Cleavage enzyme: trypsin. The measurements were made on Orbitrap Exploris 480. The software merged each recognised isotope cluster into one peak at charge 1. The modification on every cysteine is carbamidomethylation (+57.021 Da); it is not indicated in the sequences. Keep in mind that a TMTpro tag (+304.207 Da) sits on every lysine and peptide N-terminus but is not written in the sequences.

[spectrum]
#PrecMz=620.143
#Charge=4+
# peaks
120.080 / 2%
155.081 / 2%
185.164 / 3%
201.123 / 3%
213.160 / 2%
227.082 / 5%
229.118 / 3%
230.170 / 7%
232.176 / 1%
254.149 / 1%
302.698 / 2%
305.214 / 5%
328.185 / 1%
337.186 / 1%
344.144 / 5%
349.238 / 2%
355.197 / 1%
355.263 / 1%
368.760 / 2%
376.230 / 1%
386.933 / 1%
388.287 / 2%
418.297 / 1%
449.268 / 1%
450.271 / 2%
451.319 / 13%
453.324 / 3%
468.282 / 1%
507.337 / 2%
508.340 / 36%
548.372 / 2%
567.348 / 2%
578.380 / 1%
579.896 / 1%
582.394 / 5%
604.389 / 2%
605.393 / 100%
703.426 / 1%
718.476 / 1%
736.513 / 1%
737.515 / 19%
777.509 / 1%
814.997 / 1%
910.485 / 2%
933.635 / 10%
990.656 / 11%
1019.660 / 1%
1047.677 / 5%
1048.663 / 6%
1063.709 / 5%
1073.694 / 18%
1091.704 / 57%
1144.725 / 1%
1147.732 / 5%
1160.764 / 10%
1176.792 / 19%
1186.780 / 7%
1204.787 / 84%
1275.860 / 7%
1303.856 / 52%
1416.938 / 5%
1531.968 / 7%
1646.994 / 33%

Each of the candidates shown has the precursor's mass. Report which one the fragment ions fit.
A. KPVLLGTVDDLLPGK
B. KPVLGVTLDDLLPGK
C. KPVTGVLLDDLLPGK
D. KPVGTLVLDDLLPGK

Answer D: KPVGTLVLDDLLPGK. Matched b and y fragment ions: 9 for A, 10 for B, 11 for C and 13 for D.

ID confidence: high
Fragment matches:
  155.081 internal PG
  185.164 internal LV-CO
  201.123 internal LD-CO
  213.160 internal LV
  229.118 internal LD
  254.149 internal PVG
  305.214 whole tag
  328.185 internal VLD
  344.144 internal LDD
  355.197 internal PVGT
  451.319 y1
  468.282 internal PVGTL
  508.340 y2
  567.348 internal PVGTLV
  605.393 y3
  718.476 y4
  737.515 b1
  814.997 b10-H2O++
  933.635 b3
  990.656 b4
  1063.709 a5
  1073.694 b5-H2O
  1091.704 b5
  1176.792 a6
  1186.780 b6-H2O
  1204.787 b6
  1275.860 a7
  1303.856 b7
  1416.938 b8
  1531.968 b9
  1646.994 b10